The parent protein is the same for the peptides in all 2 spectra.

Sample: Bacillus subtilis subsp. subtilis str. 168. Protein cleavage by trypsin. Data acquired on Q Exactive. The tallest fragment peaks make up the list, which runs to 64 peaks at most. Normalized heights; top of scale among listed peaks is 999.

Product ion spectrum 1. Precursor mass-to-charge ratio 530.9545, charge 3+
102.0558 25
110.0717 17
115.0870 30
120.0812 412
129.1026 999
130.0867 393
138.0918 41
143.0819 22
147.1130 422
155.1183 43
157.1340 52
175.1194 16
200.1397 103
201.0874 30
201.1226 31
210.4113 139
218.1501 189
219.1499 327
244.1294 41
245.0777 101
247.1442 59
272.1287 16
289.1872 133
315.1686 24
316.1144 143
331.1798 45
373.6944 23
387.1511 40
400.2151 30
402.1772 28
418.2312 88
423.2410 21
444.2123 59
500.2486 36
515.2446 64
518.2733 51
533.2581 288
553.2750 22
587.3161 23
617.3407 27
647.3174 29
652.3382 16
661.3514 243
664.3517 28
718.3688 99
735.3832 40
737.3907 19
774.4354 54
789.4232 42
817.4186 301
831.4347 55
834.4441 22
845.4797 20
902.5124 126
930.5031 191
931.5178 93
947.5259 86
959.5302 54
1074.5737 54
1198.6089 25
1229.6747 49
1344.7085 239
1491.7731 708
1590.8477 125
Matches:
* VFDRVEALKDEAAK | near certain, 99%
Peak assignments: 102.0558 (E immonium), 115.0870 (int AA-CO), 120.0812 (F immonium), 129.1026 (y1-H2O), 130.0867 (y1-NH3), 143.0819 (int AA), 147.1130 (y1), 200.1397 (y2-H2O), 201.0874 (int EA), 201.1226 (y2-NH3), 218.1501 (y2), 219.1499 (a2), 244.1294 (int KD), 245.0777 (int DE), 247.1442 (b2), 289.1872 (y3), 316.1144 (int DEA), 331.1798 (y6++), 373.6944 (b6++), 387.1511 (int DEAA), 400.2151 (y4-H2O), 418.2312 (y4), 423.2410 (y8++), 444.2123 (int KDEA), 500.2486 (int DRVE), 515.2446 (y5-H2O), 518.2733 (b4), 533.2581 (y5), 587.3161 (b10++), 617.3407 (b5), 661.3514 (y6), 664.3517 (y12-NH3++), 737.3907 (y13-H2O++), 774.4354 (y7), 789.4232 (a7), 817.4186 (b7), 845.4797 (y8), 902.5124 (a8), 930.5031 (b8), 1229.6747 (y11), 1344.7085 (y12), 1491.7731 (y13), 1590.8477 (parent)

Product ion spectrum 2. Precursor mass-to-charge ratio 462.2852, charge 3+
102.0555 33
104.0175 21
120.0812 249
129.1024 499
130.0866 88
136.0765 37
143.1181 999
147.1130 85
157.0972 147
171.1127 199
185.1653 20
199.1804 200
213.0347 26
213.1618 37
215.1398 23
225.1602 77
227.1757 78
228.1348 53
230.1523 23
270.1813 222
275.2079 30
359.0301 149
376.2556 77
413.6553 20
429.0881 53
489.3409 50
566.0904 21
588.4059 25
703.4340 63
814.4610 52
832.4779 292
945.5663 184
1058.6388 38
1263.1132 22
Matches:
* AVGVLIEDVLTKK | near certain, 99%
Peak assignments: 102.0555 (E immonium), 129.1024 (y1-H2O), 130.0866 (y1-NH3), 143.1181 (a2), 147.1130 (y1), 157.0972 (int VG), 171.1127 (b2), 185.1653 (int VL-CO), 199.1804 (int LI-CO), 213.1618 (int VL), 215.1398 (int LT), 227.1757 (int LI), 228.1348 (b3), 230.1523 (int TK), 270.1813 (int GVL), 275.2079 (y2), 376.2556 (y3), 489.3409 (y4), 588.4059 (y5), 703.4340 (y6), 814.4610 (y7-H2O), 832.4779 (y7), 945.5663 (y8), 1058.6388 (y9)

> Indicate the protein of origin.
Aerobic glycerol-3-phosphate dehydrogenase (glpD, P18158).

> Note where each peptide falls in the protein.
AVGVLIEDVLTKK (207-219), VFDRVEALKDEAAK (459-472).

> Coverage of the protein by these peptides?
27 of the 555 residues, or 5%.